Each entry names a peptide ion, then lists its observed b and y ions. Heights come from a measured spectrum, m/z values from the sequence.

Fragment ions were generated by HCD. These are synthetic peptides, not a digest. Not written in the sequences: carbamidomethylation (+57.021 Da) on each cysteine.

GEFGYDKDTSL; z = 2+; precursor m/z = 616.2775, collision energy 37
132.10 758 y1
187.07 999 b2
219.13 586 y2
334.14 126 b3
391.16 149 b4
563.30 287 y5
678.33 448 y6
797.35 57 b7
841.39 276 y7
898.42 528 y8
912.37 138 b8
1013.42 69 b9
1045.48 149 y9
1100.45 69 b10

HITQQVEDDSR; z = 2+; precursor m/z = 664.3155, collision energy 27
175.12 10 y1
251.15 659 b2
262.15 380 y2
352.20 50 b3
377.18 70 y3
480.26 30 b4
492.20 40 y4
595.79 20 y10++
608.32 50 b5
621.25 70 y5
707.38 50 b6
720.32 70 y6
836.43 30 b7
848.37 80 y7
951.45 50 b8
976.43 90 y8
1066.48 220 b9
1077.48 999 y9
1190.56 130 y10

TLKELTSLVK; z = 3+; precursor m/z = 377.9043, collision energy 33
147.11 999 y1
215.14 200 b2
236.64 40 b4++
246.18 819 y2
343.23 350 b3
359.27 220 y3
446.30 679 y4
459.29 90 y8++
472.28 500 b4
547.34 280 y5
585.36 120 b5
660.43 130 y6
789.47 210 y7
917.57 30 y8

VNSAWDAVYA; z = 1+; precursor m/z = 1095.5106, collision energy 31
214.12 519 b2
253.12 152 y2
301.15 531 b3
372.19 468 b4
558.27 771 b5
673.29 367 b6
744.33 999 b7
843.40 417 b8

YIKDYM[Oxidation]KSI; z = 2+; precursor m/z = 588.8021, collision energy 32
132.10 130 y1
219.13 380 y2
277.15 330 b2
347.23 280 y3
450.73 509 y7++
494.26 80 y4
507.27 220 y8++
520.28 210 b4
523.25 220 b8++
657.33 140 y5
683.34 230 b5
772.35 340 y6
830.38 180 b6
900.45 999 y7
958.47 130 b7
1013.53 70 y8

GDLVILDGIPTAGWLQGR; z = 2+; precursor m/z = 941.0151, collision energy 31
175.12 30 y1
232.14 40 y2
286.14 300 b3
360.20 40 y3
385.21 230 b4
473.28 40 y4
493.26 20 y9++
498.29 110 b5
611.38 30 b6
716.38 60 y6
726.40 20 b7
783.42 60 b8
787.42 20 y7
888.47 20 y8
896.51 20 b9
985.52 999 y9
1098.61 50 y10
1155.63 230 y11
1270.65 210 y12
1383.74 190 y13
1496.82 90 y14

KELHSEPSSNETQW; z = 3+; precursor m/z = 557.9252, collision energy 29
205.10 999 y1
254.65 10 b4++
258.14 20 b2
298.16 20 b5++
333.16 120 y2
362.68 100 b6++
371.23 50 b3
411.21 30 b7++
434.20 20 y3
454.73 60 b8++
498.24 80 b9++
508.29 150 b4
555.26 330 b10++
595.32 60 b5
619.79 529 b11++
670.31 320 b12++
707.82 40 y12++
724.36 250 b6
734.34 280 b13++
821.42 20 b7
908.45 30 b8
995.48 40 b9
1109.52 30 b10
1238.56 20 b11
1339.61 10 b12

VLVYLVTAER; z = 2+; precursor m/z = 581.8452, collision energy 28
175.12 40 y1
213.16 839 b2
304.16 30 y2
312.23 270 b3
375.20 80 y3
426.23 30 y7++
475.29 90 b4
475.77 40 y8++
476.25 270 y4
575.31 490 y5
588.38 80 b5
687.44 10 b6
688.40 529 y6
851.46 999 y7
950.53 799 y8
1063.61 50 y9

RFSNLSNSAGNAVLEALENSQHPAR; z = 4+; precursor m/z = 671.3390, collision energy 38
175.12 300 y1
240.64 20 y4++
246.16 50 y2
304.18 60 b2
309.67 10 b5++
343.21 999 y3
353.19 50 b6++
391.21 60 b3
405.20 80 y7++
453.73 140 b8++
469.73 80 y8++
480.27 360 y4
489.24 30 b9++
505.25 909 b4
517.75 30 b10++
526.27 100 y9++
561.79 130 y10++
574.78 10 b11++
608.33 140 y5
610.29 220 b12++
618.34 569 b5
626.31 100 y11++
682.85 110 y12++
695.36 260 y6
705.37 370 b6
732.38 40 y13++
767.90 10 y14++
809.40 480 y7
816.41 10 b16++
819.41 290 b7
853.43 10 y16++
906.44 140 b8
932.47 50 y18++
938.44 549 y8
977.48 80 b9
989.49 20 y19++
994.50 20 b19++
1034.50 160 b10
1051.53 300 y9
1122.57 370 y10
1148.54 50 b11
1219.58 50 b12
1251.61 230 y11
1254.61 20 b24++
1364.69 220 y12
1463.76 40 y13

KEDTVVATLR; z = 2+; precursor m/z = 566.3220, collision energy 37
175.12 427 y1
258.14 146 b2
288.20 73 y2
373.17 146 b3
389.25 110 y3
460.29 378 y4
474.22 24 b4
559.36 731 y5
573.29 49 b5
658.42 378 y6
672.36 24 b6
759.47 658 y7
874.50 999 y8
1003.54 853 y9

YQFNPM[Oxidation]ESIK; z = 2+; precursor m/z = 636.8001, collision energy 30
147.11 70 y1
260.20 30 y2
292.13 849 b2
347.23 70 y3
360.68 60 y6++
439.20 90 b3
476.27 50 y4
553.24 40 b4
555.27 20 y9++
623.31 30 y5
720.36 659 y6
834.40 350 y7
981.47 999 y8
1109.53 30 y9

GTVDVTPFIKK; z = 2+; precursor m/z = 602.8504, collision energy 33
147.11 170 y1
159.08 460 b2
258.14 70 b3
275.21 509 y2
316.71 30 y5++
367.23 30 y6++
373.17 410 b4
388.29 220 y3
416.77 30 y7++
472.24 60 b5
474.28 100 y8++
523.82 150 y9++
535.36 90 y4
573.29 30 b6
574.34 20 y10++
632.41 999 y5
733.46 689 y6
832.53 370 y7
947.56 889 y8
1046.62 200 y9

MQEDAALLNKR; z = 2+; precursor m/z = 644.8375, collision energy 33
175.12 170 y1
260.11 440 b2
303.21 30 y2
389.15 100 b3
393.25 50 y7++
417.26 160 y3
504.18 70 b4
515.29 70 y9++
530.34 240 y4
579.32 110 y10++
643.42 300 y5
714.46 400 y6
785.50 430 y7
900.53 460 y8
1029.57 999 y9
1157.63 80 y10

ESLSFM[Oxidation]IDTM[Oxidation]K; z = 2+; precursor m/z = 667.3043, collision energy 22
147.11 110 y1
217.08 160 b2
294.15 210 y2
312.16 390 y5++
330.17 130 b3
385.67 30 y6++
395.20 260 y3
417.20 130 b4
459.21 230 y7++
502.73 420 y8++
510.22 609 y4
559.27 659 y9++
564.27 30 b5
602.78 120 y10++
623.31 509 y5
711.30 50 b6
770.34 769 y6
824.39 50 b7
917.41 739 y7
939.41 70 b8
1004.44 999 y8
1117.53 170 y9
1187.50 30 b10
1204.56 10 y10